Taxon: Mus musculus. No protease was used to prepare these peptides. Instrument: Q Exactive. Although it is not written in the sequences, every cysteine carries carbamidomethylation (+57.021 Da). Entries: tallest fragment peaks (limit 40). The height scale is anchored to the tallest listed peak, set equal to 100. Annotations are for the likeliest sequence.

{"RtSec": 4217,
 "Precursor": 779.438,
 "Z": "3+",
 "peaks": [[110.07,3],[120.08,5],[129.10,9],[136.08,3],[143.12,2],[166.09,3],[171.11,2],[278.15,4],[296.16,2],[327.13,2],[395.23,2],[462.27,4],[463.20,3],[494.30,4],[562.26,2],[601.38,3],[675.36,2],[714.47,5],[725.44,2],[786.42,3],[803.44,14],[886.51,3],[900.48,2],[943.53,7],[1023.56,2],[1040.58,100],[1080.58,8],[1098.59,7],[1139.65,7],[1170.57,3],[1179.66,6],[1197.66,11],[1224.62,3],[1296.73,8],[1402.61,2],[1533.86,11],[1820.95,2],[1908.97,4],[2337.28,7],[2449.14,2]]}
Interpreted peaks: y5 601.38, y6 +L 714.47, y8 +GD 886.51, y9 +G 943.53, y10 +P 1040.58, y11 +V 1139.65, y15 1533.86, b7 803.44, b8 +P 900.48, b10 +PT 1098.59, b11 +V 1197.66, b12 +V 1296.73, y10-NH3 1023.56, b7-NH3 786.42, b10-H2O 1080.58, b11-H2O 1179.66, int GI-CO 143.12, int GI 171.11, int PPT-H2O 278.15, int PPT 296.16, int PGGD 327.13, int PPTV 395.23, int PPTVV 494.30, Y immonium 136.08
Rank 1: KVGINYQPPTVVPGGDLAKVQR
Assignment confidence: good, 90%
Modifications: none
Molecular formula: C105H174N30O30
Calculated monoisotopic mass: 2335.3012 Da
Backbone bonds with an ion: 9 of 21
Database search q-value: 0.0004
Measured neutral mass: 2335.292 Da
Order not fixed by the main ion series: K1-Q7, P9-T10, G15-D16, A18-R22